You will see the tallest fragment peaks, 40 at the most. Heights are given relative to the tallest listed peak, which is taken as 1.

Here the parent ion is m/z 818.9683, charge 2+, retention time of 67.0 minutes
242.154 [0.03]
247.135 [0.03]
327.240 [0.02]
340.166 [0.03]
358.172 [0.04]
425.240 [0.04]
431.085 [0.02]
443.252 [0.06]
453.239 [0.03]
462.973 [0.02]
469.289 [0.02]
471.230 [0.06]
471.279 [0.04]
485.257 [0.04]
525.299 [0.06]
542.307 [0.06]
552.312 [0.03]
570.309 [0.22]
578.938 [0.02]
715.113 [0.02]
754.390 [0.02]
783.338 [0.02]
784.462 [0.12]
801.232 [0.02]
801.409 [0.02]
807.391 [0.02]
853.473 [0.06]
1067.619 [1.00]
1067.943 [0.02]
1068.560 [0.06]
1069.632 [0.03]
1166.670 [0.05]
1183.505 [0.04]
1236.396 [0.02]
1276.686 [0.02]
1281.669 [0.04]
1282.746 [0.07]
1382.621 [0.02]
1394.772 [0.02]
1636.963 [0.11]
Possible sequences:
1) ELDLVPSVPQLSLAR - 90%
Monoisotopic mass: 1635.9196 Da
Explained intensity: 60%
From protein: Ferritin (FER3, A0A0U2L6E0)
Location: 71-85
Taxon: Gossypium hirsutum
Measured neutral mass: 1635.922 Da
Order not fixed by the main ion series: E1-L2, D3-L4, P6-S7, P9-R15
Labelled peaks: b_4-H2O 453.239; y_10-H2O^2 525.299; b_5-H2O 552.312; b_5 570.309; b_7 754.390; y_7 784.462; b_8 853.473; y_10 1067.619; y_11 1166.670; y_13 1394.772

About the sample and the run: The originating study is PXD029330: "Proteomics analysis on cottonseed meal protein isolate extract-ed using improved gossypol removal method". Sample organism: Gossypium hirsutum. Recorded for this sample: material: cottonseed meal protein isolate; treatment: gossypol removal (phosphoric acid in ethanol). Digestion was done with trypsin. Measured on TripleTOF 6600.